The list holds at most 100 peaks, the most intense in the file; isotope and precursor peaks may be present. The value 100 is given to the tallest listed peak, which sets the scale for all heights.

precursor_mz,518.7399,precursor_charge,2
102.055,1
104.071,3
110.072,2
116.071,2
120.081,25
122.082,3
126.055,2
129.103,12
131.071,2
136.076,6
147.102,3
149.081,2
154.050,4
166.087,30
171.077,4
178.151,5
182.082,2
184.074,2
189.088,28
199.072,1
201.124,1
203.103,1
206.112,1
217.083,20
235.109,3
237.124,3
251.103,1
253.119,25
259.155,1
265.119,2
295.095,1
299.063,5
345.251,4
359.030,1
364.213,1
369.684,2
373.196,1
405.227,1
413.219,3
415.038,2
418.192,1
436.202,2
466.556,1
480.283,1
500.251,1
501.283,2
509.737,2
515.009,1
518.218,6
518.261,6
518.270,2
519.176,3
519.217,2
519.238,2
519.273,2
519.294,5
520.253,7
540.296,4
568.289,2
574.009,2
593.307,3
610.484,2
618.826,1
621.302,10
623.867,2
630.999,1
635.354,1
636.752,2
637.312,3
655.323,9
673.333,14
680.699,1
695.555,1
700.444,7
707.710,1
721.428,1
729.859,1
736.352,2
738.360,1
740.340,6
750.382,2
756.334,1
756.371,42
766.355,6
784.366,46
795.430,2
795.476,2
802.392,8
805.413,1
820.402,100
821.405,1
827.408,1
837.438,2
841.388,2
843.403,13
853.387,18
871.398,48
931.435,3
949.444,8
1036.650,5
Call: SEFRTYSF [99%]
Modifications: none; Theoretical neutral mass: 1035.4662 Da; Error: -0.9 ppm; Share of listed intensity explained: 74%; Protein: Cyclin-dependent kinase 18 (CDK18, Q07002); Position in protein: 372-379; Protein's organism: Homo sapiens; Measured neutral mass: 1035.465 Da
Fragment matches:
* 102.055 = Imm-E
* 120.081 = Imm-F
* 136.076 = Imm-Y
* 166.087 = y_1+
* 189.088 = a_2+
* 199.072 = b_2-H2O+
* 217.083 = b_2+
* 235.109 = y_2-H2O+
* 237.124 = int. TY-CO
* 251.103 = int. YS
* 253.119 = y_2+
* 265.119 = int. TY
* 405.227 = int. FRT
* 436.202 = b_7++
* 509.737 = parent-H2O++
* 568.289 = int. FRTY
* 593.307 = a_5+
* 621.302 = b_5+
* 655.323 = y_5-H2O+
* 673.333 = y_5+
* 756.371 = a_6+
* 766.355 = b_6-H2O+
* 784.366 = b_6+
* 802.392 = y_6-H2O+
* 820.402 = y_6+
* 821.405 = y_6+ iso1
* 843.403 = a_7+
* 853.387 = b_7-H2O+
* 871.398 = b_7+
* 931.435 = y_7-H2O+
* 949.444 = y_7+

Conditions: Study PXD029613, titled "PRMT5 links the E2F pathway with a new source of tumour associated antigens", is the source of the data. The sample was taken from Homo sapiens. The sample: strain: HCT116; material: colon cancer cells. Enzyme: none (no digestion step). Which instrument? Orbitrap Fusion Lumos.